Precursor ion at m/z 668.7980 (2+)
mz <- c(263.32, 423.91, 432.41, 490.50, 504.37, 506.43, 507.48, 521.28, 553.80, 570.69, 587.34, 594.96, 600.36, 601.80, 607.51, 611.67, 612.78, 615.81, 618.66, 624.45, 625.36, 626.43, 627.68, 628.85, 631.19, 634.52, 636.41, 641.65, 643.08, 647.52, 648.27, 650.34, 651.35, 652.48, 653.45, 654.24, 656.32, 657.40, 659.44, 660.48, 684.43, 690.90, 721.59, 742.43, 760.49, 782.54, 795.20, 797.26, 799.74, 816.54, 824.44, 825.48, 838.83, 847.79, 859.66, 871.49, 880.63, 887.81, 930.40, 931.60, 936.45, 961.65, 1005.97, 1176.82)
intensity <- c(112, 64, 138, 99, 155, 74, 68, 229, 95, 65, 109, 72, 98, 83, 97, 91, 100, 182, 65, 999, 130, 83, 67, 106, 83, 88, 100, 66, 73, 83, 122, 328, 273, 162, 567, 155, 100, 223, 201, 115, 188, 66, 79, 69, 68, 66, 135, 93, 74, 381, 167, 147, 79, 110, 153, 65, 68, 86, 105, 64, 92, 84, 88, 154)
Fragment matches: 263.32 b2; 490.50 b4; 504.37 y5-NH3; 521.28 y5; 636.41 b5-NH3; 653.45 b5; 684.43 y6; 816.54 b6; 931.60 b7; 961.65 y8
Ranked matches:
1) VYINYYDMNAA, confident, 99%
Mods: none
Calculated mass: 1335.5805 Da
Error: +0.7 ppm
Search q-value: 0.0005
Source protein: Macrophage migration inhibitory factor (MIF, P14174)
Taxon: Homo sapiens
Measured neutral mass: 1335.581 Da
Order taken from the database: V1-Y2, M8-A11

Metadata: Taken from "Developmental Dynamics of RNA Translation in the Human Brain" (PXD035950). Species of origin: Homo sapiens. The sample: material: neurons. Digestion enzyme: trypsin. For these measurements the instrument was LTQ Orbitrap Velos and fragmentation was done by CID. Fragment tolerance: 0.5 m/z.